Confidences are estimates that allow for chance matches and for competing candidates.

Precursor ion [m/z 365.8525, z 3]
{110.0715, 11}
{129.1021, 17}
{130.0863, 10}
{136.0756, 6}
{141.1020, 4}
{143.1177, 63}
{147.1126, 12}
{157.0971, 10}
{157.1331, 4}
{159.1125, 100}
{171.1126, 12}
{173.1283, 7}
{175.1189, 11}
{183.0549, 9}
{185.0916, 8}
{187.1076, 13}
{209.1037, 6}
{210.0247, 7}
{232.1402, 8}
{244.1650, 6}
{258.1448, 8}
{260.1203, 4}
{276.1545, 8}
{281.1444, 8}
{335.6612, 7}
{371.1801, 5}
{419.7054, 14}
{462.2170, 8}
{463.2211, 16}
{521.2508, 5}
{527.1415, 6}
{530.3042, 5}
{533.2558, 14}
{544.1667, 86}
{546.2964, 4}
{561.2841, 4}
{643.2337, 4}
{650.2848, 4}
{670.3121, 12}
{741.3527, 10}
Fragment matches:
147.1126  y1 +K
276.1545  y2 +E
462.2170  y4 +GE
533.2558  y5 +A
670.3121  y6 +H
335.6612  y6(2+)
741.3527  y7 +A
371.1801  y7(2+)
419.7054  y8(2+) +P
463.2211  y9(2+) +S
171.1126  b2 +GL
258.1448  b3 +S
129.1021  y1-H2O
130.0863  y1-NH3
143.1177  a2
110.0715  H immonium
Top hit: GLSPAHAGEEK
Probability: 99%
Modified residues: none
Formula: C46H74N14O17
Calculated monoisotopic mass: 1094.5356 Da
Error: +0.0 ppm
Backbone bonds with an ion: 8 of 10
Order taken from the database: G1-L2, G8-E9

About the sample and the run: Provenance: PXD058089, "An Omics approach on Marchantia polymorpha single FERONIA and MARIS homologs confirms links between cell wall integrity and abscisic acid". Origin (species): Marchantia polymorpha. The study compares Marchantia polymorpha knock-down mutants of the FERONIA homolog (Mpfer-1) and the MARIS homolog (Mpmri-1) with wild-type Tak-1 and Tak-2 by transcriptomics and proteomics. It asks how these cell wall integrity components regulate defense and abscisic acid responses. Recorded for this sample: run type: fraction series; material: thallus with rhizoids; pooled conditions: Tak-1, Tak-2, Mpfer-1, Mpmri-1; extract: strong cation exchange fractionation; fraction: SCX fraction 7. Digestion protease: trypsin. Precursors were fragmented using HCD; instrument: Q Exactive Plus.